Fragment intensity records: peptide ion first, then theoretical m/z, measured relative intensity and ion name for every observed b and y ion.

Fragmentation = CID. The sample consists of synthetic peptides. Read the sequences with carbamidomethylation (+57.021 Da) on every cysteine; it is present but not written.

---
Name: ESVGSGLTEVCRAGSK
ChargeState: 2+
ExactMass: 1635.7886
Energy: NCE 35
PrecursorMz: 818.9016
masses: [234.145,291.166,316.150,362.203,373.172,453.727,460.204,504.251,517.225,518.305,560.793,589.303,630.309,632.819,638.304,661.330,678.335,702.333,710.864,731.357,745.849,754.380,777.404,860.400,906.446,959.468,1007.494,1119.499,1120.578,1177.599,1264.631,1275.600,1321.653,1346.637,1403.658,1420.721,1490.690]
heights: [1,6,1,8,3,1,2,7,4,13,4,20,6,11,4,73,53,7,69,7,16,100,55,3,34,3,68,4,14,31,10,10,18,11,8,1,12]
ion: ["y2+","y3+","b3+","y4+","b4+","y8++","b5+","y9++","b6+","y5+","y10++","y11++","b7+","y12++","b12++","y13++","y6+","b14++","y14++","b8+","b15++","y15++","y7+","b9+","y8+","b10+","y9+","b11+","y10+","y11+","y12+","b12+","y13+","b13+","b14+","y14+","b15+"]

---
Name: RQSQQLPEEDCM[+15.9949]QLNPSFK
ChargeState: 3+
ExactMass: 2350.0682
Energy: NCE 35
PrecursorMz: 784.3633
masses: [250.632,285.167,294.181,353.200,371.204,372.199,381.213,417.229,419.730,478.266,484.251,490.747,500.258,548.773,570.762,592.309,606.286,628.276,628.316,686.302,692.797,705.393,741.400,757.319,759.819,805.845,823.849,833.452,838.453,862.387,880.391,926.416,937.412,967.496,980.487,985.938,1029.454,1033.962,1096.538,1102.989,1140.518,1211.565,1255.545,1371.596,1384.587,1513.630,1518.631,1610.682,1723.767,1759.774]
heights: [1,1,3,1,2,1,2,1,1,50,1,1,2,1,5,21,1,11,11,3,3,7,40,1,5,54,10,4,1,8,33,1,100,4,3,5,6,1,3,15,2,3,3,1,1,1,1,3,1,1]
ion: ["b4++","b2+","y2+","y6++","b6++","b3+","y3+","y7++","b7++","y4+","b8++","y8++","b4+","b9++","y9++","y5+","b10++","y10++","b5+","b11++","y11++","y6+","b6+","y12++","b12++","y13++","b13++","y7+","b7+","y14++","b14++","y15++","b15++","b8+","y8+","b16++","b17++","y17++","b9+","b18++","y9+","b10+","y10+","b11+","y11+","y12+","b12+","y13+","y14+","b14+"]

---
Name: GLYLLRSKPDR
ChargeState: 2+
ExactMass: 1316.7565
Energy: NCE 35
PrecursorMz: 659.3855
masses: [290.146,334.176,379.717,387.199,402.242,436.259,447.260,492.801,515.294,560.344,572.330,574.333,602.326,630.875,716.445,758.427,803.477,871.511,931.572,984.595,1028.625,1143.652]
heights: [1,7,1,8,1,1,4,1,4,2,3,3,12,23,8,1,3,1,16,1,1,100]
ion: ["y2+","b3+","y6++","y3+","b7++","y7++","b4+","y8++","y4+","b5+","b10++","y9++","y5+","y10++","b6+","y6+","b7+","y7+","b8+","y8+","b9+","b10+"]

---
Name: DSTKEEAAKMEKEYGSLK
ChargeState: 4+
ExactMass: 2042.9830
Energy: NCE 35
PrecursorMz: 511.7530
masses: [147.113,174.118,203.066,260.197,275.489,281.129,284.160,304.114,318.503,345.651,347.229,348.682,362.183,364.506,381.169,404.250,404.881,407.520,412.729,416.688,428.560,432.209,450.219,452.239,477.251,493.233,495.254,538.268,542.771,546.255,547.587,561.251,566.594,567.314,580.966,595.605,606.818,610.777,614.649,633.300,642.337,643.659,674.824,677.855,690.294,696.356,739.346,742.377,761.331,806.898,820.877,824.451,832.368,849.388,921.469,953.494,960.463,1084.534,1091.504,1212.629,1220.546,1348.641,1354.703]
heights: [4,1,6,11,7,1,6,4,1,3,9,4,4,2,3,39,23,3,14,6,13,11,17,79,9,74,40,16,44,8,14,21,4,60,42,18,28,29,100,38,33,26,54,28,18,24,6,8,10,27,2,4,9,5,1,1,3,1,1,1,2,1,1]
ion: ["y1+","y3++","b2+","y2+","y7+++","b5++","y5++","b3+","y8+++","b6++","y3+","y6++","y9+++","b10+++","b7++","y4+","y10+++","b11+++","y7++","b8++","y11+++","b4+","b12+++","y12+++","y8++","b13+++","y13+++","y14+++","y9++","b10++","b14+++","b5+","b15+++","y5+","y15+++","b16+++","y10++","b11++","y16+++","b17+++","y11++","y17+++","b12++","y12++","b6+","y6+","b13++","y13++","b7+","y14++","b14++","y7+","b8+","b15++","y16++","y8+","b9+","y9+","b10+","y10+","b11+","b12+","y12+"]